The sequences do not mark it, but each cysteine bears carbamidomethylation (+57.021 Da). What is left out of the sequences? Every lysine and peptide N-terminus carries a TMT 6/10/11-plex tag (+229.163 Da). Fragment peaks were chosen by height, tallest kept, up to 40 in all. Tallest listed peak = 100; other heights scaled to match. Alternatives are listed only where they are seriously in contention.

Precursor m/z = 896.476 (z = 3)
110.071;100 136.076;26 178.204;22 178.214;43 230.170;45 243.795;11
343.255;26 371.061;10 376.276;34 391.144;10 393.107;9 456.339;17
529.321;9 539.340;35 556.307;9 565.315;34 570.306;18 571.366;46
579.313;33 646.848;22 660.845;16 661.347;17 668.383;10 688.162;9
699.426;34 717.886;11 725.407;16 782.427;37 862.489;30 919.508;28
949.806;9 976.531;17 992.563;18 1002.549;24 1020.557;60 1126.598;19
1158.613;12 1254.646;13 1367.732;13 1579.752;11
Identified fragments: 376.276 y1 +K | 539.340 y2 +Y | 668.383 y3 +E | 725.407 y4 +G | 782.427 y5 +G | 1126.598 y9 | 1254.646 y10 +Q | 1367.732 y11 +L | 343.255 b1 +L | 456.339 b2 +I | 571.366 b3 +D | 699.426 b4 +Q | 862.489 b5 +Y | 919.508 b6 +G | 1020.557 b7 +T | 579.313 b8²⁺ +H | 660.845 b9²⁺ +Y | 1002.549 b7-H2O | 570.306 b8-H2O²⁺ | 992.563 a7 | 110.071 immonium H | 136.076 immonium Y | 230.170 whole tag | 661.347 b9²⁺ M+1
What it could be:
1. LIDQYGTHYLQSGSLGGEYK, 0.99
Formula: C116[13C]8H189N27[15N]2O37; Calculated mass: 2686.4008 Da; Matched intensity: 74%; Bond coverage: 16 of 19; Protein's organism: Felis catus; Neutral mass: 2686.406 Da; Residues whose order the peaks leave open: S12-L15

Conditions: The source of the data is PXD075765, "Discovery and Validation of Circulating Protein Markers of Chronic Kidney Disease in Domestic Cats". Sample species: Felis catus. The study sought serum protein biomarkers for early detection of chronic kidney disease in domestic cats. Serum from cats with chronic kidney disease and healthy control cats was profiled by shotgun proteomics in two independent cohorts. The peptides result from digestion with trypsin. Mass spectrometer: Orbitrap Fusion Lumos.